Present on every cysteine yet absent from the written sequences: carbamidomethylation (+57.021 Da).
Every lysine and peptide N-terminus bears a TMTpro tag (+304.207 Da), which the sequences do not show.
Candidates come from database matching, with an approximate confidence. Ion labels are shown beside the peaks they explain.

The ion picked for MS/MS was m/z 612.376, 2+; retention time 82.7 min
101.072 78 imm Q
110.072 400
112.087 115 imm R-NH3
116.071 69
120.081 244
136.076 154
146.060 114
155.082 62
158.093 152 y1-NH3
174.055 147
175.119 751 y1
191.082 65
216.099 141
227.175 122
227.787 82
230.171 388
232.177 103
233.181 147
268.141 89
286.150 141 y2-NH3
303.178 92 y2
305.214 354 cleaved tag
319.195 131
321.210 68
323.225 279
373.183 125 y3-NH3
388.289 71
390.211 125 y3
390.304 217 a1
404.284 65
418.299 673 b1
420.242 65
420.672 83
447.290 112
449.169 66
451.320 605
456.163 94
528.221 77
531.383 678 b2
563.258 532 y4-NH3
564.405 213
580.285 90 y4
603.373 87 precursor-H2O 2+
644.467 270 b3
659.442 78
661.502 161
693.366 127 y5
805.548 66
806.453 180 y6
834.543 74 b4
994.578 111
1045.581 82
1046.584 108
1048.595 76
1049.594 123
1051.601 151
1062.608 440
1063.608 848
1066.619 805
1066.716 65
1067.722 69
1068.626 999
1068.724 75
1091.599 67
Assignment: LLLW[Trp->Kynurenin]SQR
Confidence: 0.90
Formula: C50[13C]7H95N13[15N]2O14
Calculated monoisotopic mass: 1222.7358 Da
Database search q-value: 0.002
Protein match: Plectin (PLEC, Q15149)
Taxon: Homo sapiens
Neutral mass: 1222.737 Da
Order not shown by the fragments: none

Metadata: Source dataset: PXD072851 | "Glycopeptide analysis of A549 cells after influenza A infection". Conditions of this sample: organism: Homo sapiens; influenza A virus; strain: A549; material: cells; fraction: F13. The digestion used trypsin. Fragmentation: HCD.